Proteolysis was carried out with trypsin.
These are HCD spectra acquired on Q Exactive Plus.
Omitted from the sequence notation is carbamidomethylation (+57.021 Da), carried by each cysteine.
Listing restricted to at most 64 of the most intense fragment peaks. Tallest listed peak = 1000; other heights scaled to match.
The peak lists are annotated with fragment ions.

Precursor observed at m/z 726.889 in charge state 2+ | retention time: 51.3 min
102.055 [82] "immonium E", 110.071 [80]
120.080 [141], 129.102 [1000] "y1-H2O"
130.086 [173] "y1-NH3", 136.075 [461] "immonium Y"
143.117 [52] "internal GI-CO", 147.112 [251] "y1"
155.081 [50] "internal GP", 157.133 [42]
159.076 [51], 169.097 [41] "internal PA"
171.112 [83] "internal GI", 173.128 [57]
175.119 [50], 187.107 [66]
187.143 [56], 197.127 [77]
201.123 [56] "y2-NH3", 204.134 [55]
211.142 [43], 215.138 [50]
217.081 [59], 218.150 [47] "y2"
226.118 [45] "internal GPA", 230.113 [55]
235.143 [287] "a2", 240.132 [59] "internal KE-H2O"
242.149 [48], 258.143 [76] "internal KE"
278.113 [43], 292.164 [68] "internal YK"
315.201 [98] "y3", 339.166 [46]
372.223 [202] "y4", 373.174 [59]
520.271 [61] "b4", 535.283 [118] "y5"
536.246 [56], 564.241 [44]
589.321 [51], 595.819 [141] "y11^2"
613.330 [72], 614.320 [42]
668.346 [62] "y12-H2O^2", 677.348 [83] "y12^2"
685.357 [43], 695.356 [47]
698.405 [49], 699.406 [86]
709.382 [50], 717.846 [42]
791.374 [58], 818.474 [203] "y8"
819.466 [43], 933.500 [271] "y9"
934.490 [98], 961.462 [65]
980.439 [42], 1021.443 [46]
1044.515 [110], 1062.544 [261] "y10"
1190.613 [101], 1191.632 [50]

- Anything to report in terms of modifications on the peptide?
  Yes, as follows: deamidation on N5.

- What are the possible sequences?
  VYKEN(+0.98)GILYGPAK [0.98]